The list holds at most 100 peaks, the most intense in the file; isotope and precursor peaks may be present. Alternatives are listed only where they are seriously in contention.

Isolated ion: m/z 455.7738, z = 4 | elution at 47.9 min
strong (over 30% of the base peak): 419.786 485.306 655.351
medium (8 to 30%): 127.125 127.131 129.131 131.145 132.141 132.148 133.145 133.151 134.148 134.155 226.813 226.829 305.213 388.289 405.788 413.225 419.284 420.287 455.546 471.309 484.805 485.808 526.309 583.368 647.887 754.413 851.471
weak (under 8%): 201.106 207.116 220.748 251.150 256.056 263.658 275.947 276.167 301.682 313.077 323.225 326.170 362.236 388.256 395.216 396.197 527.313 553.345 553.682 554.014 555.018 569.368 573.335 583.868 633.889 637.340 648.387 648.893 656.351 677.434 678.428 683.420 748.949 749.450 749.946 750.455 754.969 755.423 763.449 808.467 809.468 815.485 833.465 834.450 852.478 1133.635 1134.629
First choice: [TMTpro]-TK[TMTpro]MPVEIHTR
Probability: 0.99
PTMs: a TMTpro tag on the N-terminus and a TMTpro tag on K2 | Formula: C68[13C]14H140N18[15N]4O21S | Mass error: +1.4 ppm | Matched intensity: 75% | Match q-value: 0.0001 | From protein: TatD related DNase (tatD, Q6MP26) | Position in protein: 121-130 | Organism: Bdellovibrio bacteriovorus | Precursor neutral mass: 1819.066 Da | Residues whose order the peaks leave open: T1-K2, T9-R10
Peak annotations:
* 276.17 = y2 +TR
* 413.23 = y3 +H
* 207.12 = y3++
* 526.31 = y4 +I
* 263.66 = y4++
* 655.35 = y5 +E
* 754.41 = y6 +V
* 851.47 = y7 +P
* 419.79 = b2++ +[TMTpro]-TK[TMTpro]
* 485.31 = b3++ +M
* 583.37 = b5++ +PV
* 647.89 = b6++ +E
* 395.22 = y3-H2O
* 396.20 = y3-NH3
* 637.34 = y5-H2O
* 833.47 = y7-H2O
* 834.45 = y7-NH3
* 251.15 = int IH
* 326.17 = int PVE
* 305.21 = tag ion
* 127.13 = reporter ion
* 127.13 = reporter ion
* 129.13 = reporter ion
* 131.15 = reporter ion
* 132.14 = reporter ion
* 132.15 = reporter ion
* 133.15 = reporter ion
* 133.15 = reporter ion
* 134.15 = reporter ion
* 134.16 = reporter ion
* 420.29 = b2++ iso1
* 485.81 = b3++ iso1
* 527.31 = y4 iso1
* 583.87 = b5++ iso1
* 648.39 = b6++ iso1
* 648.89 = b6++ iso2
* 656.35 = y5 iso1
* 755.42 = y6 iso1
* 852.48 = y7 iso1

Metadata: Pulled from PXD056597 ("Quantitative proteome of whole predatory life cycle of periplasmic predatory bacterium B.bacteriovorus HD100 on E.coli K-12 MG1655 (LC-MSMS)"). Origin (species): Bdellovibrio bacteriovorus HD100. Conditions of this sample: strain: HD100 and K-12 MG1655; material: cell pellet; genotype: wild type; medium: Ca/HEPES buffer. Digested with trypsin. MS/MS acquired on Orbitrap Fusion Lumos.